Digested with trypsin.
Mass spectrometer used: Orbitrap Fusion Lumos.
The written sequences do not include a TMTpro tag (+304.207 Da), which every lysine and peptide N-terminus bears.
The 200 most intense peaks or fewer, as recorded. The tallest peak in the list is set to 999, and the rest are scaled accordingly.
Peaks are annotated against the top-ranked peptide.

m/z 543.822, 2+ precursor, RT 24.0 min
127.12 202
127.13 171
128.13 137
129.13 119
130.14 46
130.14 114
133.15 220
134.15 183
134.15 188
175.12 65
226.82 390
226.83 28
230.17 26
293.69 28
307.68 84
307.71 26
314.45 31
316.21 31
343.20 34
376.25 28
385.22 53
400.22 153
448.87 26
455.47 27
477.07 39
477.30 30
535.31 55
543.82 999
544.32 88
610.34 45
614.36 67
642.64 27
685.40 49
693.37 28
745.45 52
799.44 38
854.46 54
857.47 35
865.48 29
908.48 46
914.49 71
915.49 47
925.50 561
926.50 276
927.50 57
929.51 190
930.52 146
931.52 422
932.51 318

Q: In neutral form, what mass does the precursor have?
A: 1085.629 Da = 2 × (m/z − 1.00728).

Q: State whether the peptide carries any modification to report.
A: Modifications to report: none.

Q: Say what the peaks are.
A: 543.82: precursor^2+, 133.15: reporter, 127.12: reporter, 134.15: reporter, 134.15: reporter, 127.13: reporter, 400.22: b5^2+, 128.13: reporter, 129.13: reporter, 130.14: reporter, 544.32: precursor^2+ iso1, 614.36: b3, 175.12: y1, 535.31: precursor-NH3^2+, 385.22: y3-NH3, 685.40: b4, 130.14: reporter, 610.34: y5, 799.44: b5, 343.20: b4^2+, 477.30: b2, 376.25: b1

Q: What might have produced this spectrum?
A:
1. ATHANIR - very strong, 99%

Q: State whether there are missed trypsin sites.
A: No site was missed.

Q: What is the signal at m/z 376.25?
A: Peak m/z 376.25 -> b1: the first residue (A), charge 1+.

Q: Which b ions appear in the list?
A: b1, b2, b3, b4 and b5.